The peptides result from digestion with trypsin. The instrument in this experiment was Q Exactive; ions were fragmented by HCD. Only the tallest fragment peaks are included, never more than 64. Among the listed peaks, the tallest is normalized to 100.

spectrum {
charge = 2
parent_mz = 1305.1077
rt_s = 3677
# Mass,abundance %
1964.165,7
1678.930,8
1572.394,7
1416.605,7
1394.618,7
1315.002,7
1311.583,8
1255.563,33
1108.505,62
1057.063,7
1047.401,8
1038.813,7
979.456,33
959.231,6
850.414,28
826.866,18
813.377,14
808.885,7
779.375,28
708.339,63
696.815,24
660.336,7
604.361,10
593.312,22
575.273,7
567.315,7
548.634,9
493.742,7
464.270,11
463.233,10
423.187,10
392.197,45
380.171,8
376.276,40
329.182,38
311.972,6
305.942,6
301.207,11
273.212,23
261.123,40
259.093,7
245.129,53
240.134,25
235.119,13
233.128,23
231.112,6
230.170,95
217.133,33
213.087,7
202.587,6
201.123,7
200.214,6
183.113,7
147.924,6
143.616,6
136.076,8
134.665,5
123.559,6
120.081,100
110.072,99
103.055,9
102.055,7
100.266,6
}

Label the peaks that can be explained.
imm E: 102.055
imm H: 110.072
imm F: 120.081
imm Y: 136.076
internal PF-CO: 217.133
cleaved tag: 230.170
internal PY-CO: 233.128
internal HP: 235.119
internal PF: 245.129
internal EE: 259.093
internal PY: 261.123
a1: 273.212
b1: 301.207
internal PFF: 392.197
internal PFFA: 463.233
b2: 464.270
b3: 593.312
b10(2+): 696.815
b4: 708.339
b5: 779.375
b12(2+): 826.866
b6: 850.414
b7: 979.456
b8: 1108.505
b9: 1255.563

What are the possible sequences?
[+229.1629]-AYEDAAEEFHPYIPFFATFD
Assignment confidence: confident, 99%

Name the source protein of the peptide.
Calsequestrin-1 (Casq1, O09165), residues 196 to 215.